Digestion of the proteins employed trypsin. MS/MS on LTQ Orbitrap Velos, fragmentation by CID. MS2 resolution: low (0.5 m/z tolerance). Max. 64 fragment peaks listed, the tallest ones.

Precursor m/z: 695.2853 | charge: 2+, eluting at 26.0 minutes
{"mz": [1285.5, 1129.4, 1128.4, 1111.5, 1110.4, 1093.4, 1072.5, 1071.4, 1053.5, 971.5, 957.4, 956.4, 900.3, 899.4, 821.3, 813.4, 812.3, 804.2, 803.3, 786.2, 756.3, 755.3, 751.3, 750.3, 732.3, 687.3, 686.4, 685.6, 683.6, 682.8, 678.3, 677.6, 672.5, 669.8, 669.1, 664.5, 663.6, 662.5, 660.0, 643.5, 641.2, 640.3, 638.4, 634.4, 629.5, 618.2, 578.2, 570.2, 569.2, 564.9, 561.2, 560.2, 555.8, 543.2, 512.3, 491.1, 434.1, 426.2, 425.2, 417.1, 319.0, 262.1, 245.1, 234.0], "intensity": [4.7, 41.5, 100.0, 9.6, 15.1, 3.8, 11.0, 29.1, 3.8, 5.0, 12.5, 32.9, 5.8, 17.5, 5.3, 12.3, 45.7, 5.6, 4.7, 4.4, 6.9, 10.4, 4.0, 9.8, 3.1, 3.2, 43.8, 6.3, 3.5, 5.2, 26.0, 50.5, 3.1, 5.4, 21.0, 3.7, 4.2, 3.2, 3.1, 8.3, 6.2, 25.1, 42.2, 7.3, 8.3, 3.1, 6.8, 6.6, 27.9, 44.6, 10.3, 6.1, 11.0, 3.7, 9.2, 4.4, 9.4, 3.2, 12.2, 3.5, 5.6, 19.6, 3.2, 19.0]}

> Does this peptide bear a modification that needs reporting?
No modifications to list.

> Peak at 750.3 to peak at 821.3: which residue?
The spacing of 71.0 matches alanine (A), whose residue mass is 71.0.

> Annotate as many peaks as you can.
425.2 y_3; 512.3 y_4; 569.2 y_5; 640.3 y_6; 755.3 y_7; 812.3 y_8; 899.4 y_9; 956.4 y_10; 1071.4 y_11; 1128.4 y_12; 564.9 y_12²⁺; 638.4 y_13²⁺; 319.0 b_3; 434.1 b_4; 491.1 b_5; 578.2 b_6; 750.3 b_8; 821.3 b_9; 1053.5 y_11-H2O; 555.8 y_12-H2O²⁺; 629.5 y_13-H2O²⁺; 417.1 b_4-NH3; 560.2 b_6-H2O; 561.2 b_6-NH3; 618.2 b_7-NH3; 732.3 b_8-H2O; 803.3 b_9-H2O; 804.2 b_9-NH3; 234.0 a_2; 262.1 b_2 or y_2; 1110.4 b_12-H2O or y_12-H2O; 686.4 precursor-H2O²⁺; 426.2 y_3+i; 570.2 y_5+i; 641.2 y_6+i; 751.3 b_8+i; 813.4 y_8+i; 900.3 y_9+i; 957.4 y_10+i; 1072.5 y_11+i; 1129.4 y_12+i

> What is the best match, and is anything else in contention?
NFGDGSGDAGSYSR (confidence 0.99)